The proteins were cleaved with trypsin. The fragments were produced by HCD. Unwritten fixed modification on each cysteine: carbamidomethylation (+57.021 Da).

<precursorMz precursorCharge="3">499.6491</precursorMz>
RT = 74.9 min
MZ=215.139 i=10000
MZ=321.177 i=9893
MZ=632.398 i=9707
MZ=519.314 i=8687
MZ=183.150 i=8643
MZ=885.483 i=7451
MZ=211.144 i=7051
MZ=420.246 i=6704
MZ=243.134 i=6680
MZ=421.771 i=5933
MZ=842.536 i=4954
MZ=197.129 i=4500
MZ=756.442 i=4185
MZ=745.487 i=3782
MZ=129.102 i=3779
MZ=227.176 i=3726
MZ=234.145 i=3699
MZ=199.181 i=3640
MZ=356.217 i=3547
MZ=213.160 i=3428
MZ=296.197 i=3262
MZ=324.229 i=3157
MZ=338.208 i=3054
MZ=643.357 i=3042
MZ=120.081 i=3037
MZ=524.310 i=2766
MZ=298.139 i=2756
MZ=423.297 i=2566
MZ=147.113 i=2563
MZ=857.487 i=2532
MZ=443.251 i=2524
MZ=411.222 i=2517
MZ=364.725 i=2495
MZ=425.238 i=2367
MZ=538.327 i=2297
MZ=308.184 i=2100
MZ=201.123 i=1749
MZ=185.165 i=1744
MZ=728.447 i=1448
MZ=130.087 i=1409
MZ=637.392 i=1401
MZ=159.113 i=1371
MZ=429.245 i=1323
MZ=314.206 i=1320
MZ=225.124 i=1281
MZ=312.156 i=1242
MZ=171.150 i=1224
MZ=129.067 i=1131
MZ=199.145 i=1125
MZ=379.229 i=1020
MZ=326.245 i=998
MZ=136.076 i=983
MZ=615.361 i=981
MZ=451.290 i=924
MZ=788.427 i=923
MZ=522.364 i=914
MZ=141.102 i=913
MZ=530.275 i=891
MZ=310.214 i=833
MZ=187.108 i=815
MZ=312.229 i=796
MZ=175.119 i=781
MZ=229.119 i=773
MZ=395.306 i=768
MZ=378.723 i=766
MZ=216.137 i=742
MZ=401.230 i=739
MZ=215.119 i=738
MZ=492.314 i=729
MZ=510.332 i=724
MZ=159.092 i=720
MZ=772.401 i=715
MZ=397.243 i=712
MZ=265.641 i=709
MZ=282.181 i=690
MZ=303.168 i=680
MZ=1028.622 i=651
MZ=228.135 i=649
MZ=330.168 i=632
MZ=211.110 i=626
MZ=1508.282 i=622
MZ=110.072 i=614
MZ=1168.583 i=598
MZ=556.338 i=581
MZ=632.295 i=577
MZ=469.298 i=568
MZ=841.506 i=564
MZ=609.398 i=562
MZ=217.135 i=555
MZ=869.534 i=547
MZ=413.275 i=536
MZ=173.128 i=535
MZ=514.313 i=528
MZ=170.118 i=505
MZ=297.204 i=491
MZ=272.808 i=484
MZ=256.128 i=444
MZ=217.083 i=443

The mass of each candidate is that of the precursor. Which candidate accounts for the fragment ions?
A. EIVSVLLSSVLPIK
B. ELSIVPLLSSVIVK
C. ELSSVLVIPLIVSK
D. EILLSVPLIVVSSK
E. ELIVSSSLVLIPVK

Option D, EILLSVPLIVVSSK. b and y ions matched in the spectrum: 3 for A, 6 for B, 5 for C, 13 for D and 3 for E.

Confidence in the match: 99%
Labelled peaks: y1 147.113, y2 234.145, y3 321.177, y4 420.246, y5 519.314, y6 632.398, y7 745.487, y8 842.536, y8^2 421.771, b2 243.134, b3 356.217, b4 469.298, b5 556.338, y1-18 129.102, y1-17 130.087, y2-18 216.137, y3-18 303.168, b2-18 225.124, b3-18 338.208, b4-18 451.290, b5-18 538.327, b6-18 637.392, a2 215.139, int SV-28 159.113, int VV-28 171.150, int LS-28 173.128, int PL-28 183.150, int IV-28 185.165, int SV 187.108, int VP 197.129, int VV 199.145, int IL-28 199.181, int LS 201.123, int PL 211.144, int IV 213.160, int IL 227.176, int LLS-18 296.197, int VPL 310.214, int IVV 312.229, int LLS 314.206, int PLI 324.229, int LIV 326.245, int LSVP 397.243, int LLSV 413.275, int VPLI 423.297, int PLIVV 522.364, int PLIVVS 609.398